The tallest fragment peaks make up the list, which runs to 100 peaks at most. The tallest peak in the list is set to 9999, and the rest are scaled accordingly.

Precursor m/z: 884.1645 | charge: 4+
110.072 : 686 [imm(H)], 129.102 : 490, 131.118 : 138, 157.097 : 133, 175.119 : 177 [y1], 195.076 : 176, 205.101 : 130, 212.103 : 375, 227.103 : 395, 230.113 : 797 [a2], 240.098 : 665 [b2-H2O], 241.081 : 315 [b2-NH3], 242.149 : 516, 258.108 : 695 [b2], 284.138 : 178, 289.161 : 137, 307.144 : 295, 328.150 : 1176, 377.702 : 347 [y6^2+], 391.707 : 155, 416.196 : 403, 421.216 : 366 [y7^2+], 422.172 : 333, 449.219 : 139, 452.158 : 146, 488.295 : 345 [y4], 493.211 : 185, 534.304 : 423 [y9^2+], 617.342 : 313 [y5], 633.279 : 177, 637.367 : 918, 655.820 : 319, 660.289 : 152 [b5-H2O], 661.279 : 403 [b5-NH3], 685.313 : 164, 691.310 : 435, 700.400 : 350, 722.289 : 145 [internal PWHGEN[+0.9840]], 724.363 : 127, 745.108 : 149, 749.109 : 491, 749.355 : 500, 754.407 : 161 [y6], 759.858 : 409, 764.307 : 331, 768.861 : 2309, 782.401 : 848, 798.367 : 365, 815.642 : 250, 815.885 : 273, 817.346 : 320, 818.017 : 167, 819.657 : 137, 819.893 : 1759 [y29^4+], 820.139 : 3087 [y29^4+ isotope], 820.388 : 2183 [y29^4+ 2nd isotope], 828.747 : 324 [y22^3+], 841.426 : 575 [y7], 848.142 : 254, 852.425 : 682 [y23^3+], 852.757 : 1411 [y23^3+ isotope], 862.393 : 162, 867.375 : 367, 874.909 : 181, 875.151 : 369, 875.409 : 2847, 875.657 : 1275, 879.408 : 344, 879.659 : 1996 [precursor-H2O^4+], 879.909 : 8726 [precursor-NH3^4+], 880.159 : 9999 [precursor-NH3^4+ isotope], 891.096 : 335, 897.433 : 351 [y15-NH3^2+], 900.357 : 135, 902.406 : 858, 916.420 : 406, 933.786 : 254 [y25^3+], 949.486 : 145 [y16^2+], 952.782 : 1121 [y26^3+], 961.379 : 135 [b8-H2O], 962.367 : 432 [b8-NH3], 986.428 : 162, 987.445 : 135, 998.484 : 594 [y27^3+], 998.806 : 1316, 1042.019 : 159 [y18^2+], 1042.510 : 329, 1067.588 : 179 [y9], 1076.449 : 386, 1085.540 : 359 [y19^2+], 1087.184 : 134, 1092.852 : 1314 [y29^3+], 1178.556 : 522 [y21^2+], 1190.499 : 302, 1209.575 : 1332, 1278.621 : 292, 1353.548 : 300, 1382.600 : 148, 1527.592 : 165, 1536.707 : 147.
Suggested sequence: QEPWHGEN[+0.9840]AKGESGQSTNREQDLLSHEQKGR
Confidence in the match: high, 98%
Other contenders: none
Modified residues: deamidation on N8
Molecular formula: C145H225N49O55
Organism: Homo sapiens
Observed mass: 3532.629 Da
Stretches of unproven order: Q1-E2, P3-W4, E7-N8, G11-E12, G14-Q15, S16-D22, Q28-G30

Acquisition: This one is from Homo sapiens. Digestion was done with trypsin. Ions fragmented via HCD.